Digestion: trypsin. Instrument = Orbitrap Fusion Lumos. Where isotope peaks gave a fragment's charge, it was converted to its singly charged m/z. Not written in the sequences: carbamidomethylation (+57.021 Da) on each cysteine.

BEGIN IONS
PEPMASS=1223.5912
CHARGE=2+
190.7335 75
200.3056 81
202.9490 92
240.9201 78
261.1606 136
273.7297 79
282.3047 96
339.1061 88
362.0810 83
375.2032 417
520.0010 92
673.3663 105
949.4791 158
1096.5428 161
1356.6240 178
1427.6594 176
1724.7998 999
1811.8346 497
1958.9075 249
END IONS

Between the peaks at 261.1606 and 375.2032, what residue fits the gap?
The step is 114.0426; asparagine (N) has residue mass 114.0429 and matches it.

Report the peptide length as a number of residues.
Length: 21 residues.

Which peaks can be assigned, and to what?
673.3663 -> y6+ | 949.4791 -> y8+ | 1096.5428 -> y9+ | 1356.6240 -> y11+ | 1427.6594 -> y12+ | 1724.7998 -> y15+ | 1811.8346 -> y16+ | 261.1606 -> b2+ | 375.2032 -> b3+ | 1958.9075 -> b17+

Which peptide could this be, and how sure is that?
1) LFNLFSPAEAMEFFEANEIAR (very strong)

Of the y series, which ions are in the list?
y6, y8, y9, y11, y12, y15 and y16.

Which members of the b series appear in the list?
b2, b3 and b17.

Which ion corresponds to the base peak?
m/z 1724.7998 is due to y15+, that is, the last 15 residues (PAEAMEFFEANEIAR), charge 1+.